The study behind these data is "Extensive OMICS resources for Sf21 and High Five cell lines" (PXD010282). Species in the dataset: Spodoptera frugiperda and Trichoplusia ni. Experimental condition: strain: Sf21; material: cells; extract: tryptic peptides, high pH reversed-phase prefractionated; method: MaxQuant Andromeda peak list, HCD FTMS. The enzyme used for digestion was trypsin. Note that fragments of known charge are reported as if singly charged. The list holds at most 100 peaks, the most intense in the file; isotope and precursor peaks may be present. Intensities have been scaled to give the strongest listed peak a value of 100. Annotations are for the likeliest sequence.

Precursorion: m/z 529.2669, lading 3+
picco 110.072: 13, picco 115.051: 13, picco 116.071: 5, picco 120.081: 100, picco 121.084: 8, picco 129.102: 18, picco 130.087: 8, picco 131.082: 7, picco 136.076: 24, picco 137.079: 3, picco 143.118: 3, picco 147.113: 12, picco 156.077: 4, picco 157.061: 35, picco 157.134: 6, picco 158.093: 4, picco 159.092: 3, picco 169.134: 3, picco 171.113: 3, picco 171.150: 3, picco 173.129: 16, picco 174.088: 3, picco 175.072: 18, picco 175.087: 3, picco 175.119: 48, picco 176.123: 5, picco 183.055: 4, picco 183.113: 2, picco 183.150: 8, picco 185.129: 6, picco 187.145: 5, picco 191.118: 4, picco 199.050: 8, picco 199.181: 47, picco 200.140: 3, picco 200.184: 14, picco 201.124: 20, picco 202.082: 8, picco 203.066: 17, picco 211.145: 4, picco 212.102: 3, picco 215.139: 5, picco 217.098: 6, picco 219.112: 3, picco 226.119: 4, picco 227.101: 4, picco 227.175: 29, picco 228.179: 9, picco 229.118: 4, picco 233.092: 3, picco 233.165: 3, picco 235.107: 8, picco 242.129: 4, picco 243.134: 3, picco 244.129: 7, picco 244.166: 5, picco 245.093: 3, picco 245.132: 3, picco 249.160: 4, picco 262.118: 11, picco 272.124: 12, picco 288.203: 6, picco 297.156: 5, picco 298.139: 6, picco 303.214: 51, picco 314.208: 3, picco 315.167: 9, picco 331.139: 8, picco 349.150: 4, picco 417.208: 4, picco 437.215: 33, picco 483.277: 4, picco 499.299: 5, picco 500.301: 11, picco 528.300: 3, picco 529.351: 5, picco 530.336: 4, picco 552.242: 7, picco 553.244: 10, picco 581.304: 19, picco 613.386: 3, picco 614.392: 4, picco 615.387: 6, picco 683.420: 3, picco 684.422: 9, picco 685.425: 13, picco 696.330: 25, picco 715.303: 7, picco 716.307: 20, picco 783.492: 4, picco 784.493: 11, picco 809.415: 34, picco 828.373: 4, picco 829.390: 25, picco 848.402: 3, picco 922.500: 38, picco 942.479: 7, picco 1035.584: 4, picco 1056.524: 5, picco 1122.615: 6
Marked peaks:
175.119 → y1
303.214 → y2
581.304 → y4
696.330 → y5
809.415 → y6
922.500 → y7
1035.584 → y8
1122.615 → y9
203.066 → b2
158.093 → y1-NH3
175.072 → a2
297.156 → int(NSI-H2O)
314.208 → int(SIL)
315.167 → int(NSI)
331.139 → int(FNS-H2O)
349.150 → int(FNS)
120.081 → imm(F)
136.076 → imm(Y)
121.084 → imm(F) isotope
137.079 → imm(Y) isotope
176.123 → y1 isotope
Candidate sequences:
1. SDFNSILLDYDKR: 0.99
Formula: C70H108N18O24
Mass error: +0.3 ppm
Share of listed intensity explained: 40%
Bonds covered: 9 of 12